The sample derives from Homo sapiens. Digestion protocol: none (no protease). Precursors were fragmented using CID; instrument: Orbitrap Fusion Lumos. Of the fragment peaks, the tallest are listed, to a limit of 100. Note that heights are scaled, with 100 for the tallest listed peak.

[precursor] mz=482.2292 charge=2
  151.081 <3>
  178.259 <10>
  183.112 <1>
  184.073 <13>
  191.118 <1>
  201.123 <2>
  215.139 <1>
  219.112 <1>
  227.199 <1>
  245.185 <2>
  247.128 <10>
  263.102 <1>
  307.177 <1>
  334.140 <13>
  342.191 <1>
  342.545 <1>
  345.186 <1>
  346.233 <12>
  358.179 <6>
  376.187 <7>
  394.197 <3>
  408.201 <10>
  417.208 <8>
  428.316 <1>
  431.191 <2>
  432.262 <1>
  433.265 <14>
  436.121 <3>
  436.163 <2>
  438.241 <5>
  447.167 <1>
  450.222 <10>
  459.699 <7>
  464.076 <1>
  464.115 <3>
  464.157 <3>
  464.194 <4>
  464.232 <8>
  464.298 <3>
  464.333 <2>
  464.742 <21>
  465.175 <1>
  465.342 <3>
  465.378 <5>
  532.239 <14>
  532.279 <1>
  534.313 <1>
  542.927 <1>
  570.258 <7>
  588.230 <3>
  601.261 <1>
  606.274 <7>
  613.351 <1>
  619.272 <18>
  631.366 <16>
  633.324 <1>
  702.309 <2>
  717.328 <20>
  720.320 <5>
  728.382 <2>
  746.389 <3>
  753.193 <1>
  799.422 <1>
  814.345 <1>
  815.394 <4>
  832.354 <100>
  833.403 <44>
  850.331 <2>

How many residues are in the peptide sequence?
It contains 8 residues.

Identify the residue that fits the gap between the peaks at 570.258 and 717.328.
The observed gap, 147.070, agrees with the residue mass of phenylalanine (F), 147.068.

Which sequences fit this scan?
IPM[Oxidation]PDFDL
ID confidence: 90%
Runners-up: n/a

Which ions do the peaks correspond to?
ion	m/z
y2	247.128
b3	358.179
y3-18	376.187
y3	394.197
b5	570.258
y5	606.274
b6	717.328
b7-18	814.345
b7	832.354
Likely interfering peptide: AFDPTSTLL (2+), giving b2 219.112, y2 245.185, b3 334.140, y3 346.233, b4 431.191, y4 433.265, b5 532.239, y5 534.313, b6 619.272, y6 631.366, b7 720.320, y7 746.389, b8 833.403